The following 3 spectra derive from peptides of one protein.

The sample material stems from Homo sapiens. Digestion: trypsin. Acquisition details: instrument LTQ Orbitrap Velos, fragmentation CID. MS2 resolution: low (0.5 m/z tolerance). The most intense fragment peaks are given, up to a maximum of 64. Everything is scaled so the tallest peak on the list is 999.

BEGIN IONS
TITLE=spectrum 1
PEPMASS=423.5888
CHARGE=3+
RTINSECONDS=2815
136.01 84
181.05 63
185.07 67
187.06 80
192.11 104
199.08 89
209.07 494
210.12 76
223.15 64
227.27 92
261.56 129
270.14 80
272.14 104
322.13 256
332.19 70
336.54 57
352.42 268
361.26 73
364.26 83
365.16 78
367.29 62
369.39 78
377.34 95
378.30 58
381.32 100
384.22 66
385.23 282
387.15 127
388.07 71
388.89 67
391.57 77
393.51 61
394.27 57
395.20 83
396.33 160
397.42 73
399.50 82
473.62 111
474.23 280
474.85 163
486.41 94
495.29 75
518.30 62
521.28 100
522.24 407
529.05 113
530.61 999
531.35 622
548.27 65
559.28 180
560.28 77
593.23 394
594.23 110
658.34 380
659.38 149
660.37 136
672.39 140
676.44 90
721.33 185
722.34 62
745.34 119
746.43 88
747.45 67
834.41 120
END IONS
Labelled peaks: y1+ = 185.07, y2+ = 272.14, y3+ = 385.23, y4+ = 522.24, y4++ = 261.56, y5+ = 593.23, y6+ = 721.33, y6++ = 361.26, y7+ = 834.41, y8++ = 474.23, y9++ = 530.61, b2+ = 209.07, b3+ = 322.13, b5+ = 548.27, b6+ = 676.44, b6-H2O+ = 658.34, a2+ = 181.05, y5+ 13C = 594.23, b6-H2O+ 13C = 659.38, y6+ 13C = 722.34
Sequence: AHLLLQAHLSR[Label:13C(6)15N(4)]
Estimated probability: 99%

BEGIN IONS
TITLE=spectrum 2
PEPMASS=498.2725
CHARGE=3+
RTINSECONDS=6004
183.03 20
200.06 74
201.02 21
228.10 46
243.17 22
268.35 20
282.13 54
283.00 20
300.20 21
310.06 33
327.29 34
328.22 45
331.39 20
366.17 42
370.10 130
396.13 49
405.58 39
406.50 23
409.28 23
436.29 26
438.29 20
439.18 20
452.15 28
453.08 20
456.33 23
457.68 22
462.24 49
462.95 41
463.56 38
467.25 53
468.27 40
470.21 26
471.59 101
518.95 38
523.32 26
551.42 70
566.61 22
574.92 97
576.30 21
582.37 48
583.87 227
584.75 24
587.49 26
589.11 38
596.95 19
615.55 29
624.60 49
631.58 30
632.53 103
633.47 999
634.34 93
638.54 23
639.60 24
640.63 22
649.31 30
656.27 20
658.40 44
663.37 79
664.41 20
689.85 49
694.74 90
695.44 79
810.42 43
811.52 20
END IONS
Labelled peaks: y5+ = 576.30, y6+ = 663.37, y7+ = 810.42, y10++ = 583.87, y11++ = 633.47, b2+ = 228.10, b3+ = 327.29, b4+ = 456.33, y10-H2O++ = 574.92, y6+ 13C = 664.41, y7+ 13C = 811.52
Sequence: NLVENLFSNGHIK[Label:13C(6)15N(2)]
Estimated probability: 99%

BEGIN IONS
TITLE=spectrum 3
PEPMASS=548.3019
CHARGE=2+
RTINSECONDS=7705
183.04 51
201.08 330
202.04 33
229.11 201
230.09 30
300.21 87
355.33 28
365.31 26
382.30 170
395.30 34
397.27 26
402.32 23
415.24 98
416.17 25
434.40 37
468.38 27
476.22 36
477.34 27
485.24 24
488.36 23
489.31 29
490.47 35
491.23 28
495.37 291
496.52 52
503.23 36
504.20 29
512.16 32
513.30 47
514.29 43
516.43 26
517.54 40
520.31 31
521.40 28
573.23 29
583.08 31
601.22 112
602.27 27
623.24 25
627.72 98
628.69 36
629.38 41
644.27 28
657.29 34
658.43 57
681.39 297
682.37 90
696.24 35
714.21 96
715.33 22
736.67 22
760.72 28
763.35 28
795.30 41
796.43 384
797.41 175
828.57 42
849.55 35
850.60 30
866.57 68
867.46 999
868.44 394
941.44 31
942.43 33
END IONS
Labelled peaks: y3+ = 382.30, y4+ = 495.37, y5+ = 681.39, y6+ = 796.43, y7+ = 867.46, b2+ = 229.11, b3+ = 300.21, b4+ = 415.24, b5+ = 601.22, b6+ = 714.21, b8+ = 941.44, y3-NH3+ = 365.31, y7-H2O+ = 849.55, b6-H2O+ = 696.24, a2+ = 201.08, a5+ = 573.23, b4+ 13C = 416.17, y4+ 13C = 496.52, b5+ 13C = 602.27, y5+ 13C = 682.37, b6+ 13C = 715.33, y6+ 13C = 797.41, y7+ 13C = 868.44
Sequence: DLADWLNIK[Label:13C(6)15N(2)]
Estimated probability: 99%

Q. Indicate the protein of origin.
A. Activating signal cointegrator 1 complex subunit 3 (ASCC3, Q8N3C0).